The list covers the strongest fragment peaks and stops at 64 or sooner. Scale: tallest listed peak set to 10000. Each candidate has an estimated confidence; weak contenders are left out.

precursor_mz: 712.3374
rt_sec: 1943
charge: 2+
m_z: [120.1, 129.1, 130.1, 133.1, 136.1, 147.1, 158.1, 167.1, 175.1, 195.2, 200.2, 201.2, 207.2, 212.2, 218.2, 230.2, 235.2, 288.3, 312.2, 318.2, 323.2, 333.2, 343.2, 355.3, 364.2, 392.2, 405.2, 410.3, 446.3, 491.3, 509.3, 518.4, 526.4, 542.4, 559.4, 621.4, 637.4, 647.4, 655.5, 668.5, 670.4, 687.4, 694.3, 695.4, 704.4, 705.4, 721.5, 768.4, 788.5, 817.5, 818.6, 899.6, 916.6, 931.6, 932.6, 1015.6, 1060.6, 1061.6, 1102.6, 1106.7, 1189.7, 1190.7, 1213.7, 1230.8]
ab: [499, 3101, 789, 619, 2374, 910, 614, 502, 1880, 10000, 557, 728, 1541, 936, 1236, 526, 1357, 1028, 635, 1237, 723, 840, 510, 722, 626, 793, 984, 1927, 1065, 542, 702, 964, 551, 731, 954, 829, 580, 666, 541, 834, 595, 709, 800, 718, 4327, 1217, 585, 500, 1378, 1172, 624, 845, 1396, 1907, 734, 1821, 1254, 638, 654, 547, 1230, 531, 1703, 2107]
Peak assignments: 175.1 (y1 +R), 288.3 (y2 +I), 518.4 (y4 +TE), 647.4 (y5 +E), 704.4 (y6 +G), 817.5 (y7 +L), 931.6 (y8 +N), 1060.6 (y9 +E), 1189.7 (y10 +E), 235.2 (b2 +YA), 364.2 (b3 +E), 158.1 (y1-NH3), 687.4 (y6-NH3), 207.2 (a2), 705.4 (y6 isotope), 818.6 (y7 isotope), 932.6 (y8 isotope), 1061.6 (y9 isotope), 1190.7 (y10 isotope)
Shortlist:
1. YAEENLGETEIR (confidence 0.99)
Modifications: none
Chemical formula: C60H94N16O24
Calculated mass: 1422.6627 Da
Precursor mass error: -1.7 ppm
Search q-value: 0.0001
Protein's organism: Exaiptasia diaphana
Residues the ladder does not order: Y1-A2, T9-E10

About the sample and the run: The sample was prepared from Exaiptasia diaphana. Experimental condition: material: host tissue fraction (symbionts removed). The digestion used trypsin. Acquired on Orbitrap Fusion Lumos with HCD. Fragments were measured at unit resolution, so match them within 0.5 m/z.